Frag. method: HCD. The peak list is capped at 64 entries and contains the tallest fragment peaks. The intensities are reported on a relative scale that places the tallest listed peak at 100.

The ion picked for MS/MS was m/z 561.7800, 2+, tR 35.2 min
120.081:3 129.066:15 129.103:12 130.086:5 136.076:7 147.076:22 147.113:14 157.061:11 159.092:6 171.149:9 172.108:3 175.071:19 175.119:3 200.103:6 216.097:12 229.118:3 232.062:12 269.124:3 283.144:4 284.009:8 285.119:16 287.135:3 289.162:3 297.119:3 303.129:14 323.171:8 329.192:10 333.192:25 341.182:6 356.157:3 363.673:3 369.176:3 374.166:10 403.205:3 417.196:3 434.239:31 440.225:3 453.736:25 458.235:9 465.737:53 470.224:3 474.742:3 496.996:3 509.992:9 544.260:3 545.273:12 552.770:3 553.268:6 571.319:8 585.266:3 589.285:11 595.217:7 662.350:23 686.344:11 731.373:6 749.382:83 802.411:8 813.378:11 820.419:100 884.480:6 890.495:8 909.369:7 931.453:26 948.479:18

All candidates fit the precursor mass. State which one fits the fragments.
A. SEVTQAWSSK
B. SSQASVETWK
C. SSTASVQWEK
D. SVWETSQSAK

B. Tally of matched b and y ions: 3 for A, 11 for B, 4 for C and 1 for D.

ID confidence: 0.90
Assigned peaks: 129.103: y1-H2O | 130.086: y1-NH3 | 147.076: a2 | 147.113: y1 | 157.061: b2-H2O | 159.092: W immonium | 172.108: internal QA-CO | 175.071: b2 | 200.103: internal QA | 216.097: internal SQ | 229.118: internal VE | 269.124: internal SQA-H2O | 285.119: b3-H2O | 287.135: internal SQA | 303.129: b3 | 333.192: y2 | 356.157: b4-H2O | 374.166: b4 | 417.196: internal SVET | 434.239: y3 | 465.737: y8-H2O²⁺ | 474.742: y8²⁺ | 545.273: y4-H2O | 552.770: p-H2O²⁺ | 662.350: y5 | 731.373: y6-H2O | 749.382: y6 | 802.411: y7-H2O | 820.419: y7 | 931.453: y8-NH3 | 948.479: y8